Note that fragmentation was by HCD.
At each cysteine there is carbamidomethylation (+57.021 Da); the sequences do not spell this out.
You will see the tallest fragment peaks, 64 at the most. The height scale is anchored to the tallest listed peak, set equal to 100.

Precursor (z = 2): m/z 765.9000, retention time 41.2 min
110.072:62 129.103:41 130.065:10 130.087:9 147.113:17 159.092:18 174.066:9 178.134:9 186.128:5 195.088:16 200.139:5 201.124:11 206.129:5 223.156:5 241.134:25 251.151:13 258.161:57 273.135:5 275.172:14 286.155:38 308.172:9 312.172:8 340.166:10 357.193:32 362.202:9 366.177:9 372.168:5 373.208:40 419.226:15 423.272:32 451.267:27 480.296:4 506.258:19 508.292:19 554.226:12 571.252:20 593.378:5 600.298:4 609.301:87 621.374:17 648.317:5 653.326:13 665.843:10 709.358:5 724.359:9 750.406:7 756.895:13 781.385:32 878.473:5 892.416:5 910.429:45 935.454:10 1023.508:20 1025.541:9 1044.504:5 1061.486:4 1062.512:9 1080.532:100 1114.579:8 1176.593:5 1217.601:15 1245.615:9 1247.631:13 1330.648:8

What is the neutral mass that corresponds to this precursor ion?
1529.785 Da, from (m/z − 1.00728) × 2.

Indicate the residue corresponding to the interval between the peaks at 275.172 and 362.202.
Observed 87.030, residue mass 87.032, matched to serine (S).

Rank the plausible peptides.
LSLHGIEGAFSGSGAK (0.99)

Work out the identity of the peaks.
Imm-H	110.072
y1-H2O	129.103
y1-NH3	130.087
y1	147.113
internal-HG	195.088
y2-H2O	200.139
b2	201.124
internal-LH-CO	223.156
internal-LH	251.151
y3	275.172
internal-LHG	308.172
y4	362.202
y5	419.226
a4	423.272
b4	451.267
a5	480.296
y6	506.258
b5	508.292
a6	593.378
y13-H2O++	600.298
y13++	609.301
b6	621.374
b14-H2O++	648.317
y7	653.326
y14++	665.843
y15++	709.358
y8	724.359
precursor-H2O++	756.895
y9	781.385
b9	878.473
y10-H2O	892.416
y10	910.429
y11	1023.508
b10	1025.541
y12	1080.532
y13	1217.601